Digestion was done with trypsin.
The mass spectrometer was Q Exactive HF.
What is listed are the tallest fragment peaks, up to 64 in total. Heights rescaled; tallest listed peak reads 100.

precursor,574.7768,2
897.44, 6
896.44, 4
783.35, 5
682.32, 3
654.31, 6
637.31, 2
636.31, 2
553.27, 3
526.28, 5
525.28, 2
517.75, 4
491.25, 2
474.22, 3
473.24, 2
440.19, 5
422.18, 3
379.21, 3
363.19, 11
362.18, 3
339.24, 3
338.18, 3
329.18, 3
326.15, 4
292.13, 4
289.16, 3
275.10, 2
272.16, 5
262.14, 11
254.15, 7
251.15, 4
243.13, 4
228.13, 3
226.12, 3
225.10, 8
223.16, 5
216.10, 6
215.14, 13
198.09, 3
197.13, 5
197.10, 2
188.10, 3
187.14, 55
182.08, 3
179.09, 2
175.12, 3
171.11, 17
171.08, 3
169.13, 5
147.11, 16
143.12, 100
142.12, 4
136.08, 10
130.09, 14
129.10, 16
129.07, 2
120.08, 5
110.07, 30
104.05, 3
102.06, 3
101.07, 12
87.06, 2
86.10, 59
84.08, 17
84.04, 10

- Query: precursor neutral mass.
  Applying (m/z − 1.00728) × 2 yields 1147.539 Da.

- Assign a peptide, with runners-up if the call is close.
  ELENHFFGR
How sure: 95%

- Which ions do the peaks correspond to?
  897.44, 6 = ?
896.44, 4 = ?
783.35, 5 = ?
682.32, 3 = ?
654.31, 6 = ?
637.31, 2 = ?
636.31, 2 = ?
553.27, 3 = ?
526.28, 5 = y4
525.28, 2 = ?
517.75, 4 = ?
491.25, 2 = ?
474.22, 3 = ?
473.24, 2 = ?
440.19, 5 = ?
422.18, 3 = ?
379.21, 3 = y3
363.19, 11 = ?
362.18, 3 = y3-17
339.24, 3 = ?
338.18, 3 = ?
329.18, 3 = ?
326.15, 4 = ?
292.13, 4 = ?
289.16, 3 = ?
275.10, 2 = ?
272.16, 5 = ?
262.14, 11 = ?
254.15, 7 = ?
251.15, 4 = ?
243.13, 4 = b2
228.13, 3 = ?
226.12, 3 = ?
225.10, 8 = ?
223.16, 5 = ?
216.10, 6 = ?
215.14, 13 = a2
198.09, 3 = ?
197.13, 5 = ?
197.10, 2 = ?
188.10, 3 = ?
187.14, 55 = ?
182.08, 3 = ?
179.09, 2 = ?
175.12, 3 = y1
171.11, 17 = ?
171.08, 3 = ?
169.13, 5 = ?
147.11, 16 = ?
143.12, 100 = ?
142.12, 4 = ?
136.08, 10 = ?
130.09, 14 = ?
129.10, 16 = ?
129.07, 2 = ?
120.08, 5 = imm(F)
110.07, 30 = imm(H)
104.05, 3 = ?
102.06, 3 = a1
101.07, 12 = ?
87.06, 2 = imm(N)
86.10, 59 = imm(L/I)
84.08, 17 = ?
84.04, 10 = imm(E-18)
Probably co-isolated: GITINTSHIEYQTDK, 3+, precursor 573.96. Ions: 147.11 y1; 171.11 b2; 262.14 y2; 272.16 b3; 363.19 y3; 491.25 y4; 654.31 y5; 783.35 y6; 896.44 y7